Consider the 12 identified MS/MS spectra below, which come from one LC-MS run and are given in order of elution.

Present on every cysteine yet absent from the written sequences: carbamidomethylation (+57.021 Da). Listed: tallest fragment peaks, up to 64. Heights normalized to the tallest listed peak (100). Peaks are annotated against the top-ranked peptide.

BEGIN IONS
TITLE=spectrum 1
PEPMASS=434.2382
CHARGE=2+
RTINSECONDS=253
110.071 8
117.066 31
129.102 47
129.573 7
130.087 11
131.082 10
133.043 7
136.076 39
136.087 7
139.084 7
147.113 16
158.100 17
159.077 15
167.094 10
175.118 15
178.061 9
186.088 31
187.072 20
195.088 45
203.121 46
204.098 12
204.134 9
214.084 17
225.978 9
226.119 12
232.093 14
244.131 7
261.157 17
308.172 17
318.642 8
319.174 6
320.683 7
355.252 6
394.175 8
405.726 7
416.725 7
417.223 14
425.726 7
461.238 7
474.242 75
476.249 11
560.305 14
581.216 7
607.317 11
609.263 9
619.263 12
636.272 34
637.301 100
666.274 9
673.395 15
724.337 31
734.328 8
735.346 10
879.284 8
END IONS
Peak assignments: immonium H (110.071), y1-H2O (129.102), y1-NH3 (130.087), y1 (147.113), a2 (167.094), b2 (195.088), y2-NH3 (244.131), y2 (261.157), b3 (308.172), y7++ (405.726), prec-NH3++ (425.726), y4 (461.238), y5 (560.305), b6 (607.317), y6 (673.395)
Candidates:
#1 GHIVAENK (confident)
Mods: none; Bond coverage: 6 of 7

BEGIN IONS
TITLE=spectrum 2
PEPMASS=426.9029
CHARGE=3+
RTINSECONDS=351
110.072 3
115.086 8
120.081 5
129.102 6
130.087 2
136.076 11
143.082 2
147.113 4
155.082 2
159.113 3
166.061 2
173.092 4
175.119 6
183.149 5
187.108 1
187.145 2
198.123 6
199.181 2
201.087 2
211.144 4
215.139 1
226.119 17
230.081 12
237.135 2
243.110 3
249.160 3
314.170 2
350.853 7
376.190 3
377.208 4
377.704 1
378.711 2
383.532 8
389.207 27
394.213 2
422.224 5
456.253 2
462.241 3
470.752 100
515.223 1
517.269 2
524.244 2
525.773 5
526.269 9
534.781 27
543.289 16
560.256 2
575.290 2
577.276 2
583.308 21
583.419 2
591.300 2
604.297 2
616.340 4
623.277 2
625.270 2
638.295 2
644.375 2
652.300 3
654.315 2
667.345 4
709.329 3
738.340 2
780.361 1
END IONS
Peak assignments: y1 (175.119), a2 (183.149), int PQ-CO (198.123), b2 (211.144), int PQ (226.119), y9+++ (314.170), y7++ (378.711), y11+++ (389.207), y8++ (422.224), y4 (456.253), y9-NH3++ (462.241), y9++ (470.752), y10-H2O++ (525.773), y10-NH3++ (526.269), y10++ (534.781), y11++ (583.308), b7 (667.345)
Candidates:
#1 LPQPSSGRPSPR (confident)
Mods: none; Bond coverage: 8 of 11

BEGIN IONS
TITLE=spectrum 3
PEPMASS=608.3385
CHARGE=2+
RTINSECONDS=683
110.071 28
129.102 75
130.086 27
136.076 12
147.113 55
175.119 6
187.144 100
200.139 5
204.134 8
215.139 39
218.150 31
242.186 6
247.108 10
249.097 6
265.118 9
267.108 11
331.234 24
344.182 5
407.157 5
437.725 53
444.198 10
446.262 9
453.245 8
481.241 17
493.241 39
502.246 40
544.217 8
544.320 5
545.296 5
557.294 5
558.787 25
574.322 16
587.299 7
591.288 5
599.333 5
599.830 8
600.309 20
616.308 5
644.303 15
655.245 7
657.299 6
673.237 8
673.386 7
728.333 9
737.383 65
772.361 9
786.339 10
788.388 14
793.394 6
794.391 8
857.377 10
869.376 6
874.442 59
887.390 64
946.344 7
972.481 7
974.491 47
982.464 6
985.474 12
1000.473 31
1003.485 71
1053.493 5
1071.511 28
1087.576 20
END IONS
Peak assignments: y1 (175.119), b2 (242.186), y5 (544.320), prec-H2O++ (599.333), prec-NH3++ (599.830), y7 (788.388), y9 (974.491), y10 (1087.576)
Candidates:
#1 KLSVDEAVAQR (fairly confident)
Mods: none; Bond coverage: 5 of 10
Probable second peptide in the scan: TLEHYQDLAK [z=2] - y1 (147.113), b2 (215.139), y2 (218.150), y3 (331.234), b3 (344.182), y4 (446.262), b4 (481.241), y5 (574.322), b5 (644.303), y6 (737.383), b6 (772.361), y7 (874.442), b7 (887.390), b8 (1000.473), y8 (1003.485), b9 (1071.511)

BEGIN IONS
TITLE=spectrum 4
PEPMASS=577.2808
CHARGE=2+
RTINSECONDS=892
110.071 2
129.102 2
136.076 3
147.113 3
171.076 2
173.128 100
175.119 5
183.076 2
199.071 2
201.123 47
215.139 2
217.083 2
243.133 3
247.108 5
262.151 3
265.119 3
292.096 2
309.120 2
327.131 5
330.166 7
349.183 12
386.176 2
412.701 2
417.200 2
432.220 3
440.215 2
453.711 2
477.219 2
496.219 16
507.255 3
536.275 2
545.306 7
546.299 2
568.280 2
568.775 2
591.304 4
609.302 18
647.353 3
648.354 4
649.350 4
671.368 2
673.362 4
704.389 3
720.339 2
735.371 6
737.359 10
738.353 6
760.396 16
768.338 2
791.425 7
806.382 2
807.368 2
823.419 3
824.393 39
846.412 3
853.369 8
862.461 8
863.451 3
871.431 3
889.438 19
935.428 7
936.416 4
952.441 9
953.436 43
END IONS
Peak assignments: a2 (173.128), y1 (175.119), int ES-H2O (199.071), b2 (201.123), int LE-CO (215.139), int ES (217.083), int LE (243.133), y2 (262.151), b3 (330.166), y3 (349.183), y7++ (412.701), b4 (417.200), y4-CH4SO (432.220), y8++ (477.219), y4 (496.219), y5-CH4SO (545.306), prec-H2O++ (568.280), y5 (609.302), y6-CH4SO (673.362), y6-NH3 (720.339), y6 (737.359), y7-CH4SO (760.396), y7-H2O (806.382), y7-NH3 (807.368), y7 (824.393), y8-CH4SO (889.438), y8-H2O (935.428), y8-NH3 (936.416), y8 (953.436)
Candidates:
#1 SLESQLM[Oxidation]SSR (confident)
Mods: oxidation on M7; Bond coverage: 8 of 9

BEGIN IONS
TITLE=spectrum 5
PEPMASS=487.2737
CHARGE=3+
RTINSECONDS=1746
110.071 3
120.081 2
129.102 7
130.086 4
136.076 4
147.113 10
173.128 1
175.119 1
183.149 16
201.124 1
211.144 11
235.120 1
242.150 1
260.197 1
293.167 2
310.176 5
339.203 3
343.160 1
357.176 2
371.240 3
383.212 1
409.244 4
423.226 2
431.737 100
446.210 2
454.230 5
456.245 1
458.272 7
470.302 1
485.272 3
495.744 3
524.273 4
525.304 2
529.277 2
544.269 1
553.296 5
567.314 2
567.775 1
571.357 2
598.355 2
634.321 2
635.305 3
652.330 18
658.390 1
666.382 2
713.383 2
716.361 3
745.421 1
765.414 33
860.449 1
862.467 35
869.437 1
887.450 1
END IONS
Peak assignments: immonium H (110.071), y1-H2O (129.102), y1-NH3 (130.086), immonium Y (136.076), y1 (147.113), y2 (260.197), b7++ (446.210), b8++ (495.744), b9++ (544.269)
Candidates:
#1 HLQPHYDVPLLK (fairly confident)
Mods: none; Bond coverage: 5 of 11

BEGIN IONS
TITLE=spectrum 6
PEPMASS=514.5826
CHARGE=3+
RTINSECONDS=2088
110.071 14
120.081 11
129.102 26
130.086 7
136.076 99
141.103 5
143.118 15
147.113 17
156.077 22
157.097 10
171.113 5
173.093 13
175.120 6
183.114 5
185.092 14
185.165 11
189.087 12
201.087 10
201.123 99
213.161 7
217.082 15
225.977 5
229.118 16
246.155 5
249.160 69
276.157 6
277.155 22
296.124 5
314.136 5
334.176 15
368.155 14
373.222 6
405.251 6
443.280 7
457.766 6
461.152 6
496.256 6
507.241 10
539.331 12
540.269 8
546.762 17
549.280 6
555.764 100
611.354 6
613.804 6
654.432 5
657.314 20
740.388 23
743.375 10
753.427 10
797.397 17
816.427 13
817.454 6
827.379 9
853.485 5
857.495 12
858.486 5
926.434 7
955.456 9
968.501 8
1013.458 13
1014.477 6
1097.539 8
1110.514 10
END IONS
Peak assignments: immonium H (110.071), y1-H2O (129.102), y1-NH3 (130.086), y1 (147.113), a2 (201.123), b2 (229.118), y2 (276.157), int SEED (461.152), y9-H2O++ (540.269), y9++ (549.280), y5 (611.354), y10++ (613.804), y11++ (657.314), y6 (740.388), y7 (853.485), y8 (968.501), y9 (1097.539)
Candidates:
#1 DLSEEDIEHVVEK (confident)
Mods: none; Bond coverage: 9 of 12

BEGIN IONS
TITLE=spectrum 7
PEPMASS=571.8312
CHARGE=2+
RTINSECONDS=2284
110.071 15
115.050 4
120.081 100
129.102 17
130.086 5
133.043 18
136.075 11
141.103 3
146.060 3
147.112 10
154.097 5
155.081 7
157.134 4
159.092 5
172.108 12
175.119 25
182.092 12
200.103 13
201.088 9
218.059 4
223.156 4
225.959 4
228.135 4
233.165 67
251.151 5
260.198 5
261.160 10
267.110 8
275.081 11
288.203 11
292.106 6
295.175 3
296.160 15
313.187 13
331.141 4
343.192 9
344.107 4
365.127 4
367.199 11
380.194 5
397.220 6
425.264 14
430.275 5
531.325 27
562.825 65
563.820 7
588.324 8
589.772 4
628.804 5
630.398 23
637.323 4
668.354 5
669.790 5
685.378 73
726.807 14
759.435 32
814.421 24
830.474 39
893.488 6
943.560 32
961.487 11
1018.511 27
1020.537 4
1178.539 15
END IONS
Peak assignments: a2 (172.108), y1 (175.119), b2-H2O (182.092), b2 (200.103), y2 (288.203), b3-H2O (295.175), b3-NH3 (296.160), b3 (313.187), b4-NH3 (367.199), y4 (430.275), y5 (531.325), prec-H2O++ (562.825), y6 (630.398), y7 (759.435), y8 (830.474), y9 (943.560)
Candidates:
#1 QALAEVTAALR (confident)
Mods: none; Bond coverage: 8 of 10
Probable second peptide in the scan: FIGGCCGFEPYHIR [z=3] - b2 (261.160), y3 (425.264), y4 (588.324), y5 (685.378), y6 (814.421), y7 (961.487), y8 (1018.511), y9 (1178.539)

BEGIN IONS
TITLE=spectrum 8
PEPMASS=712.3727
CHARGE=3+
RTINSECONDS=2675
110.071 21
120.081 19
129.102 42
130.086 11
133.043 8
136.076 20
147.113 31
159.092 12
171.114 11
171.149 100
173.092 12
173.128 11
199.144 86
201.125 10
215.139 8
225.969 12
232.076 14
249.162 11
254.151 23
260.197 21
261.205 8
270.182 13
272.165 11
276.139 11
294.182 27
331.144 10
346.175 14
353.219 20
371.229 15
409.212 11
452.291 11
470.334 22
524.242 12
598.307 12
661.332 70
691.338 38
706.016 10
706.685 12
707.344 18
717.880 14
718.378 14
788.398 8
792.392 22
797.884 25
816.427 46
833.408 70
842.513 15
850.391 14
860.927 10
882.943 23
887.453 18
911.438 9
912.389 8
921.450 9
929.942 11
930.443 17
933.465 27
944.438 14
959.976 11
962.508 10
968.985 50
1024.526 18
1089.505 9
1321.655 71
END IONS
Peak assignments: immonium H (110.071), y1-H2O (129.102), y1-NH3 (130.086), immonium C(cam) (133.043), y1 (147.113), int VA (171.114), a2 (171.149), int AT (173.092), int TV-CO (173.128), b2 (199.144), int TV (201.125), int AC (232.076), y2 (260.197), b3 (270.182), int VAC (331.144), b4-H2O (353.219), b4 (371.229), b5-H2O (452.291), y12++ (661.332), y13++ (717.880), y13++ isotope (718.378), y14++ (797.884), y7 (816.427), y15++ (833.408), y16++ (882.943), y17++ (933.465), y18-H2O++ (959.976), y18++ (968.985), y9 (1024.526), y12 (1321.655)
Candidates:
#1 VVATVACLPAEHAPGCLELK (confident)
Mods: only the fixed ones; Bond coverage: 11 of 19

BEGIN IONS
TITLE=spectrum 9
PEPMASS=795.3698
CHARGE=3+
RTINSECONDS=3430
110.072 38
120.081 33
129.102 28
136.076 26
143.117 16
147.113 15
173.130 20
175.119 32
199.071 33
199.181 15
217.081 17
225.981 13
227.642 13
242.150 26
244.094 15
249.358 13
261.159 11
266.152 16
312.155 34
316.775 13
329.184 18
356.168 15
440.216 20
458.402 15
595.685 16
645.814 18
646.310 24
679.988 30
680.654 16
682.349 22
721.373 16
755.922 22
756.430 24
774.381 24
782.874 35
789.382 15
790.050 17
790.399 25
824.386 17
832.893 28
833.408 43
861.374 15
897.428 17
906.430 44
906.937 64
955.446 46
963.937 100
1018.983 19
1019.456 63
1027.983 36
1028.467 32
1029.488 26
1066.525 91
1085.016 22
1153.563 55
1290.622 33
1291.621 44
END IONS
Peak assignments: immonium H (110.072), immonium F (120.081), y1 (175.119), b2-H2O (199.071), b2 (217.081), int LQ (242.150), int QD (244.094), b3-H2O (312.155), int SLQ (329.184), b4-H2O (440.216), y11++ (645.814), y11++ isotope (646.310), y6 (721.373), prec-H2O+++ (789.382), y14-NH3++ (824.386), y14++ (832.893), y15-H2O++ (897.428), y15++ (906.430), y15++ isotope (906.937), y16-NH3++ (955.446), y16++ (963.937), y17-H2O++ (1018.983), y17-NH3++ (1019.456), y17++ (1027.983), y9 (1066.525), y10 (1153.563), y11 (1290.622), y11 isotope (1291.621)
Candidates:
#1 ESLQDFTCIHSPTFAEQFAR (confident)
Mods: only the fixed ones; Bond coverage: 10 of 19

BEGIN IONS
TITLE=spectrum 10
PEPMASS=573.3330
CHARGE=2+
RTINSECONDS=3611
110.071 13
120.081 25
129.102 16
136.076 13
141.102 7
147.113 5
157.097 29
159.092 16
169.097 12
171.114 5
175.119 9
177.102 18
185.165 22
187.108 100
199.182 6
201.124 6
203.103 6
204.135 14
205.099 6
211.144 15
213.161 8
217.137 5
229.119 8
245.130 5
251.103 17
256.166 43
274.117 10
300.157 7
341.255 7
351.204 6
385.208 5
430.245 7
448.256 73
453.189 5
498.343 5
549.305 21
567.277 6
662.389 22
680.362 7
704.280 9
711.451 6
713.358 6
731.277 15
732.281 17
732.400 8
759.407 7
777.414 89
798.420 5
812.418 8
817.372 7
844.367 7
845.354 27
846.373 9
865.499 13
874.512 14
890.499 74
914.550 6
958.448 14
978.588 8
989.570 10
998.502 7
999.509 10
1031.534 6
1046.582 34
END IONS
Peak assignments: immonium F (120.081), a2 (129.102), y1 (147.113), b2 (157.097), int FG-CO (177.102), int VI-CO (185.165), y2-NH3 (187.108), int ID-CO (201.124), y2 (204.135), int FG (205.099), int VI (213.161), int ID (229.119), int PF (245.130), b3 (256.166), y3 (351.204), int GVID (385.208), y4-H2O (430.245), y4 (448.256), y5 (549.305), y6 (662.389), y7-H2O (759.407), y7 (777.414), y8 (890.499), y9 (989.570), y10 (1046.582)
Candidates:
#1 VGVIDLTPFGK (confident)
Mods: none; Bond coverage: 10 of 10; Protein's organism: Scophthalmus maximus

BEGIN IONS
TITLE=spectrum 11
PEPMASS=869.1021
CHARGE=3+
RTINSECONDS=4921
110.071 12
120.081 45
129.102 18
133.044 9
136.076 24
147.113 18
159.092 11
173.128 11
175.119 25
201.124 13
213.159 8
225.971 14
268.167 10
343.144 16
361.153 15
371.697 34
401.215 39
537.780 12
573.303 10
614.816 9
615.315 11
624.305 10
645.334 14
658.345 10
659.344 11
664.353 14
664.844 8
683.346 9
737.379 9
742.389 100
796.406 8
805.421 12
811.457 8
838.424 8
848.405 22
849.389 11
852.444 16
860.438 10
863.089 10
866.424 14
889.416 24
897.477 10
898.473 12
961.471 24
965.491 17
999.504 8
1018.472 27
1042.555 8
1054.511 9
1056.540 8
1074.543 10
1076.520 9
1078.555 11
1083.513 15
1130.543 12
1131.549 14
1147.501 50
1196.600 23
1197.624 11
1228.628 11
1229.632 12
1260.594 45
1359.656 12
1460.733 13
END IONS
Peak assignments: immonium F (120.081), immonium C(cam) (133.044), a2 (173.128), y1 (175.119), b2 (201.124), int VL (213.159), b3-H2O (343.144), b3 (361.153), y6++ (371.697), y3 (401.215), y5 (645.334), y6 (742.389), prec-H2O+++ (863.089), y7 (889.416), b9 (961.471), y8 (1018.472), b10-H2O (1056.540), b10 (1074.543), y9-CH4SO (1083.513), y9 (1147.501), y10-CH4SO (1196.600), b12-H2O (1228.628), b12-H2O isotope (1229.632), y10 (1260.594), y11 (1359.656)
Candidates:
#1 LSCIASTDILATVLEEM[Oxidation]PPFPER (confident)
Mods: oxidation on M17; Bond coverage: 13 of 22

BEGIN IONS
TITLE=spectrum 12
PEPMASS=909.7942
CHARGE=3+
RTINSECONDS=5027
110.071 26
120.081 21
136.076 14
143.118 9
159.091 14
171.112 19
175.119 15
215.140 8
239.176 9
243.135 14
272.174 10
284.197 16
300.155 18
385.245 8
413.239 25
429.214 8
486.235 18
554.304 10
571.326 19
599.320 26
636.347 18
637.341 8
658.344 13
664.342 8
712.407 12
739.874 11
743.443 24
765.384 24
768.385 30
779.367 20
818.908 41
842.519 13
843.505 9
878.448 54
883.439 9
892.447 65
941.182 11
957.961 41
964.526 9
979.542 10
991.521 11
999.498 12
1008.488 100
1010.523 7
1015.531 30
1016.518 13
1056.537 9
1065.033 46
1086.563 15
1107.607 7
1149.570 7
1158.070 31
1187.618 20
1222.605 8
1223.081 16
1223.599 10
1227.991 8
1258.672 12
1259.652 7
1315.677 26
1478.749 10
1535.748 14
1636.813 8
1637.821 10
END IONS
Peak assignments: immonium H (110.071), immonium F (120.081), immonium Y (136.076), a2 (143.118), immonium W (159.091), b2 (171.112), y1 (175.119), int LT (215.140), int LE (243.135), b3 (284.197), int GLE (300.155), a4 (385.245), b4 (413.239), int LEW (429.214), int GLEW (486.235), a5 (571.326), b5 (599.320), y6 (636.347), y13++ (658.344), b6 (712.407), y14++ (739.874), y7 (765.384), y15++ (768.385), y16++ (818.908), y17-H2O++ (883.439), y17++ (892.447), y18++ (957.961), y19-H2O++ (999.498), y19++ (1008.488), y9 (1015.531), y20++ (1065.033), y10 (1086.563), y21-NH3++ (1149.570), y21++ (1158.070), y11 (1187.618), y22++ (1222.605), y12 (1258.672), y13 (1315.677), y14 (1478.749), y15 (1535.748), y16 (1636.813), y16 isotope (1637.821)
Candidates:
#1 IGLEWLTMFTGYGATAHLESGGFIR (confident)
Mods: none; Bond coverage: 18 of 24

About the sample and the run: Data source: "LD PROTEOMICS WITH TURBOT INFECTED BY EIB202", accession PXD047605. Sampled organism(s): Scophthalmus maximus. Turbot were injected intraperitoneally with PBS, live Edwardsiella piscicida EIB202, or inactivated EIB202 to test how immune stimulation changes the liver lipid droplet proteome. Liver lipid droplets were isolated 48 hours after injection and analysed by label-free quantitative proteomics. Recorded for this sample: material: liver lipid droplets; time: 48 hours post-injection; treatment: PBS injection (control). Proteolysis: trypsin. Tandem mass spectra were obtained on Q Exactive HF by means of HCD fragmentation.